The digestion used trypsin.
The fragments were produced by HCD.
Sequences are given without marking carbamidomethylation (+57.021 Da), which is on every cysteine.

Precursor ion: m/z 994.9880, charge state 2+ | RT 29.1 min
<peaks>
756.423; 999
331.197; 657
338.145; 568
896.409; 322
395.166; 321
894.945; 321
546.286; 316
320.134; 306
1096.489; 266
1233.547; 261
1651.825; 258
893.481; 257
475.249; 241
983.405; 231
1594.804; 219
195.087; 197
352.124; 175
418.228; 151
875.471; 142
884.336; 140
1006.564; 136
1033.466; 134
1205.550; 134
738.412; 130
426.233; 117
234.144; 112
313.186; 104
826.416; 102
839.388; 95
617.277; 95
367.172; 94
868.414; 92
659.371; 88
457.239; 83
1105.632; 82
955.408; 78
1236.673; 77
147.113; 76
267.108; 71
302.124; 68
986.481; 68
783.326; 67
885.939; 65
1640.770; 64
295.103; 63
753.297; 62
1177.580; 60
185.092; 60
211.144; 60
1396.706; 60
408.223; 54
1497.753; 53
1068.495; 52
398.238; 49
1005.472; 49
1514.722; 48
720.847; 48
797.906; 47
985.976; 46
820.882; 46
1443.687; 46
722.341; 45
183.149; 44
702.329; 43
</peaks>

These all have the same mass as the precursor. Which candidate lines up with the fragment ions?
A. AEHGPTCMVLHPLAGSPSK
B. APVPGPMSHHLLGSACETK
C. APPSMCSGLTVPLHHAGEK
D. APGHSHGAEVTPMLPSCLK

The answer is AEHGPTCMVLHPLAGSPSK, option A. Ion types: b and y; matched: 30 for A, 1 for B, 1 for C and 1 for D.

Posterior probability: 99%
Peak labels: y1 at 147.113 | internal PL-CO at 183.149 | internal SP at 185.092 | internal HG at 195.087 | internal PL at 211.144 | y2 at 234.144 | internal EH at 267.108 | y3-H2O at 313.186 | b3-H2O at 320.134 | y3 at 331.197 | b3 at 338.145 | a4 at 367.172 | b4 at 395.166 | y4 at 418.228 | internal PLAGS at 426.233 | y5-H2O at 457.239 | y5 at 475.249 | y6 at 546.286 | b11^2 at 617.277 | y7 at 659.371 | internal PTCMVL at 702.329 | b13^2 at 722.341 | y8-H2O at 738.412 | b7 at 753.297 | y8 at 756.423 | y15^2 at 797.906 | b16-H2O^2 at 820.882 | y16^2 at 826.416 | y9-H2O at 875.471 | b8 at 884.336 | y17-H2O^2 at 885.939 | y9 at 893.481 | y17^2 at 894.945 | a9 at 955.408 | b9 at 983.405 | parent-H2O^2 at 985.976 | parent-H2O^2 13C at 986.481 | y10 at 1006.564 | a10 at 1068.495 | b10 at 1096.489 | y11 at 1105.632 | a11 at 1205.550 | b11 at 1233.547 | y12 at 1236.673 | y13 at 1396.706 | b13 at 1443.687 | y14 at 1497.753 | b14 at 1514.722 | y15 at 1594.804 | b16-H2O at 1640.770 | y16 at 1651.825